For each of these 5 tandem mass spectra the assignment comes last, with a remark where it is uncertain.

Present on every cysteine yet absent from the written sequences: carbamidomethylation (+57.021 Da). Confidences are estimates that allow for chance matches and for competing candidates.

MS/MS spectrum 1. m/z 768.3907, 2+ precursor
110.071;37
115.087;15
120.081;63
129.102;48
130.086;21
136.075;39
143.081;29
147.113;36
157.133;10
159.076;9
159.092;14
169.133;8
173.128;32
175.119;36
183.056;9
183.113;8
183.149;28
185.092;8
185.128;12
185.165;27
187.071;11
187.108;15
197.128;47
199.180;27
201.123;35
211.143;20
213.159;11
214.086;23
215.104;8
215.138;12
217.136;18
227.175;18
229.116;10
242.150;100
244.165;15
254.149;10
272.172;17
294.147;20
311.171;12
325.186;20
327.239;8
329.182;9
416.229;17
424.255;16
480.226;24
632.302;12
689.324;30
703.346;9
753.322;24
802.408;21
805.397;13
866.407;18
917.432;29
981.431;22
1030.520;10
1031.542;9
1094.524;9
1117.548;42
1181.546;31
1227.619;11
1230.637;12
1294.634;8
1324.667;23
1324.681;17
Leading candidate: AAVISIDLGSEWM[Oxidation]K
Confidence in the match: confident, 98%
Monoisotopic mass: 1534.7701 Da; Bond coverage: 10 of 13; Cleavage: one end was not made by the enzyme
Explained peaks: [(147.113, "y_1+"), (294.147, "y_2+"), (480.226, "y_3+"), (753.322, "y_6+"), (866.407, "y_7+"), (981.431, "y_8+"), (1094.524, "y_9+"), (1181.546, "y_10+"), (1294.634, "y_11+"), (143.081, "b_2+"), (242.150, "b_3+"), (129.102, "y_1-H2O+"), (130.086, "y_1-NH3+"), (416.229, "y_3-CH4SO+"), (632.302, "y_5-CH4SO+"), (689.324, "y_6-CH4SO+"), (802.408, "y_7-CH4SO+"), (917.432, "y_8-CH4SO+"), (1030.520, "y_9-CH4SO+"), (1117.548, "y_10-CH4SO+"), (1230.637, "y_11-CH4SO+"), (424.255, "b_5-H2O+"), (115.087, "a_2+"), (159.092, "imm(W)")]

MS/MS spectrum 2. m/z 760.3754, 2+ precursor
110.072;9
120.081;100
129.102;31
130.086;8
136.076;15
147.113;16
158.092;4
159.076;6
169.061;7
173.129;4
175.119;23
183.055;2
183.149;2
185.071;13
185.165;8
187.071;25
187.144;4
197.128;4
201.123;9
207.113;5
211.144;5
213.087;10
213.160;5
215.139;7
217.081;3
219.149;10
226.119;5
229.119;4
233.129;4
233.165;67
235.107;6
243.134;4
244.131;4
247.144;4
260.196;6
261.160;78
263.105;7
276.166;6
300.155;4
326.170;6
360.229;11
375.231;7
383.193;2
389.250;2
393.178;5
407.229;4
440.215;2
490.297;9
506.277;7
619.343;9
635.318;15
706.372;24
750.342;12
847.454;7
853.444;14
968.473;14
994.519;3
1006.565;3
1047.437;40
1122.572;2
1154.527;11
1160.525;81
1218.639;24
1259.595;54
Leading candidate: LFVLD[Dehydrated]EADEMLSR
Confidence in the match: leaning, 70%
Lower-ranked matches: LFVLDE[Dehydrated]ADEMLSR (doubtful, 15%)
The site of the modification is ambiguous.
Explained peaks for the leading candidate: [(175.119, "y_1+"), (375.231, "y_3+"), (506.277, "y_4+"), (635.318, "y_5+"), (750.342, "y_6+"), (1047.437, "y_9+"), (1160.525, "y_10+"), (1259.595, "y_11+"), (261.160, "b_2+"), (360.229, "b_3+"), (158.092, "y_1-NH3+"), (233.165, "a_2+"), (159.076, "AD-CO internal"), (173.129, "LS-CO internal"), (185.165, "VL-CO internal"), (187.071, "AD internal"), (201.123, "LS internal"), (213.160, "VL internal"), (219.149, "FV-CO internal"), (247.144, "FV internal"), (120.081, "imm(F)")]

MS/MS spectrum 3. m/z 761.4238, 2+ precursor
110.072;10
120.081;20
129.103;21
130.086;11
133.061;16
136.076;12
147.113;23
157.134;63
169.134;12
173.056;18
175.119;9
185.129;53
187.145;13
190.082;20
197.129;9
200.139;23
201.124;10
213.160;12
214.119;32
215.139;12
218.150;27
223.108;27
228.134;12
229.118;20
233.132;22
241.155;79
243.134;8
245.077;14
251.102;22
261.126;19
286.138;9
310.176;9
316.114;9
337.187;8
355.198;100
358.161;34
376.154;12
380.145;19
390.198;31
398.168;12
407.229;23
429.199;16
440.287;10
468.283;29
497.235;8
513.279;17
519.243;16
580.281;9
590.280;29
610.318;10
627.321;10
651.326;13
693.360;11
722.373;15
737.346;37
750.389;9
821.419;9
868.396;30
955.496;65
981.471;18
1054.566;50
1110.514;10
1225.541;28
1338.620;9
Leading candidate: [Formyl]-IVNIVSGALNHAASK
Confidence in the match: leaning, 70%
Lower-ranked matches: [Formyl]-IVNIVSGALNHASAK (doubtful, 10%)
These differ by one swap of neighbours.
Explained peaks for the leading candidate: [(147.113, "y_1+"), (513.279, "y_5+"), (627.321, "y_6+"), (955.496, "y_10+"), (1054.566, "y_11+"), (241.155, "b_2+"), (355.198, "b_3+"), (468.283, "b_4+"), (129.103, "y_1-H2O+"), (130.086, "y_1-NH3+"), (337.187, "b_3-H2O+"), (213.160, "a_2+"), (440.287, "a_4+"), (110.072, "imm(H)")]

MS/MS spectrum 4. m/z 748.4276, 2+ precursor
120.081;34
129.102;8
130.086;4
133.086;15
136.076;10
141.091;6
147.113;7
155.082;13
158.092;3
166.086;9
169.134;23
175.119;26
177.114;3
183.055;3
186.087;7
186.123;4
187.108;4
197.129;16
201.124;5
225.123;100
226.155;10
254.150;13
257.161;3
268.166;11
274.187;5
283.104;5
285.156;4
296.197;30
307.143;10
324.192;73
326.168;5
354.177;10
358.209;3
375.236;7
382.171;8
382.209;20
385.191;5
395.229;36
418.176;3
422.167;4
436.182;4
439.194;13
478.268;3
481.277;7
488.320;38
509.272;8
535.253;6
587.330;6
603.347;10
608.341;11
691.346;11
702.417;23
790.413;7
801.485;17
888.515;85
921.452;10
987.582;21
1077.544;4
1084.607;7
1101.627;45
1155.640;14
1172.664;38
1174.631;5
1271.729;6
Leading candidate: [Formyl]-VPVANVSVVDLTVR
Confidence in the match: fairly confident, 90%
Monoisotopic mass: 1494.8406 Da; Bond coverage: 12 of 13
Explained peaks: [(175.119, "y_1+"), (274.187, "y_2+"), (375.236, "y_3+"), (488.320, "y_4+"), (603.347, "y_5+"), (702.417, "y_6+"), (801.485, "y_7+"), (888.515, "y_8+"), (987.582, "y_9+"), (1101.627, "y_10+"), (1172.664, "y_11+"), (1271.729, "y_12+"), (225.123, "b_2+"), (324.192, "b_3+"), (395.229, "b_4+"), (509.272, "b_5+"), (608.341, "b_6+"), (158.092, "y_1-NH3+"), (257.161, "y_2-NH3+"), (358.209, "y_3-NH3+"), (1084.607, "y_10-NH3+"), (1155.640, "y_11-NH3+"), (197.129, "a_2+"), (296.197, "a_3+"), (481.277, "a_5+"), (186.087, "AN internal"), (187.108, "VS internal"), (201.124, "TV internal"), (268.166, "PVA internal"), (285.156, "VAN internal"), (382.209, "PVAN internal")]

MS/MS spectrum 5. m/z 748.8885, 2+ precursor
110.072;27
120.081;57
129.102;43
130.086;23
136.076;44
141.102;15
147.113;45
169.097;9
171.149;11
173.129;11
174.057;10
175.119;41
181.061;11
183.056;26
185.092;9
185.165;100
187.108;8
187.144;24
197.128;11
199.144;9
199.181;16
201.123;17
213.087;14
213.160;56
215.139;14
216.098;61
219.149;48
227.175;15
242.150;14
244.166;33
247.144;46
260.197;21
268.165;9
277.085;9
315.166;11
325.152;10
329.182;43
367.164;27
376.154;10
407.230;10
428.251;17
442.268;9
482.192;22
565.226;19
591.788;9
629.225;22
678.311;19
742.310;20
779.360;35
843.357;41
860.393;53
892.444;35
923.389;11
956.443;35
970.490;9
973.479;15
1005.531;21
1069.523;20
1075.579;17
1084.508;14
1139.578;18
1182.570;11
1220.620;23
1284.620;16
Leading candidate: IVSQLLTLM[Oxidation]DGM[Dioxidation]K
Confidence in the match: fairly confident, 85%
Monoisotopic mass: 1495.7626 Da; Bond coverage: 9 of 12
Explained peaks: [(147.113, "y_1+"), (367.164, "y_3+"), (482.192, "y_4+"), (629.225, "y_5+"), (742.310, "y_6+"), (843.357, "y_7+"), (956.443, "y_8+"), (1069.523, "y_9+"), (1284.620, "y_11+"), (213.160, "b_2+"), (428.251, "b_4+"), (129.102, "y_1-H2O+"), (130.086, "y_1-NH3+"), (565.226, "y_5-CH4SO+"), (678.311, "y_6-CH4SO+"), (779.360, "y_7-CH4SO+"), (892.444, "y_8-CH4SO+"), (1005.531, "y_9-CH4SO+"), (1220.620, "y_11-CH4SO+"), (185.165, "a_2+"), (315.166, "VSQ internal"), (329.182, "SQL internal"), (376.154, "LM[Oxidation]D internal"), (442.268, "SQLL internal")]

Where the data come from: Organisms in this study: Spodoptera frugiperda and Trichoplusia ni. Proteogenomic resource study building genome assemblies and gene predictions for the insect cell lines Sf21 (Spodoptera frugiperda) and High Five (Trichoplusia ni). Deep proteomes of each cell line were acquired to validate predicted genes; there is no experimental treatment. The digestion used trypsin. These are deconvoluted peaks, so an ion of higher charge, the precursor included, can appear at its 1+ m/z.